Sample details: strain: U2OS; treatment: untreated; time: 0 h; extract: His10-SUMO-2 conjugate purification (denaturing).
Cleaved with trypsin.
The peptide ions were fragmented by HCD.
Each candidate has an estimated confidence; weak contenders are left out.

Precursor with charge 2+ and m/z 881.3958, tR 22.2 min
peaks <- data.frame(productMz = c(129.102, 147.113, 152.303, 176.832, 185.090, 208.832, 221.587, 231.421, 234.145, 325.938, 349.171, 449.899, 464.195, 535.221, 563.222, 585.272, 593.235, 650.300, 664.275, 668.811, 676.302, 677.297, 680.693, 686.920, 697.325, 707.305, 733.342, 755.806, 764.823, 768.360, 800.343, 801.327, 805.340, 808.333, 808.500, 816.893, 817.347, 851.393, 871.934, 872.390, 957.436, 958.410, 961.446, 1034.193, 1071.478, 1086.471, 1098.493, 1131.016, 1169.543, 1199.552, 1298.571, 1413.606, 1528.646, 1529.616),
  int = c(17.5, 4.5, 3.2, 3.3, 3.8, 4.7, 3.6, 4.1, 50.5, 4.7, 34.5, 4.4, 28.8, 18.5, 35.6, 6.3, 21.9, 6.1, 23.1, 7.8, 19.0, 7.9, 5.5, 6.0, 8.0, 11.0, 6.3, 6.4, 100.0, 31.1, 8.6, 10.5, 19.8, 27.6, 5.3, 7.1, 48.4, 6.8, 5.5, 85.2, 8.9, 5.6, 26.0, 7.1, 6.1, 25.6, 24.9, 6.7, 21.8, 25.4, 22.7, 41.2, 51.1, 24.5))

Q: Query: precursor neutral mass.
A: 1760.777 Da, found by subtracting 1.00728 from the m/z and multiplying the difference by 2.

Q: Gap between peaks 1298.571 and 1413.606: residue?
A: The distance between the peaks is 115.035, which fits the residue mass of aspartate (D), 115.027.

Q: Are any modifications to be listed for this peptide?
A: Yes, specifically cyclisation to pyroglutamate on the N-terminus.

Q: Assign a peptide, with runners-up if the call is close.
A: (pyro)-QDAAGHIERHAEDDSK
Estimated confidence: 99%

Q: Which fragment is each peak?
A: 764.823 b14++, 872.390 precursor-H2O++, 1528.646 b14, 234.145 y2, 817.347 y15-NH3++, 1413.606 b13, 563.222 b6, 349.171 y3, 768.360 y14++, 464.195 y4, 808.333 b15++, 961.446 b9, 1086.471 y9, 1199.552 y10, 1098.493 b10, 664.275 y6, 1298.571 b12, 593.235 y5, 1169.543 b11, 805.340 b8, 676.302 b7, 535.221 y9-NH3++, 129.102 y1-H2O, 707.305 b13++, 801.327 y7, 957.436 y8, 697.325 y12++, 668.811 y11++, 755.806 b14-H2O++, 585.272 b11++, 147.113 y1

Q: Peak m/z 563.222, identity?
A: At m/z 563.222 the ion is b6, which denotes the first 6 residues (QDAAGH), charge 1+.

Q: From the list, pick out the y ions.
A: y1, y2, y3, y4, y5, y6, y7, y8, y9, y10, y11, y12 and y14.

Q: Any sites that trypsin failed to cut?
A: Number missed: 1, directly after R9.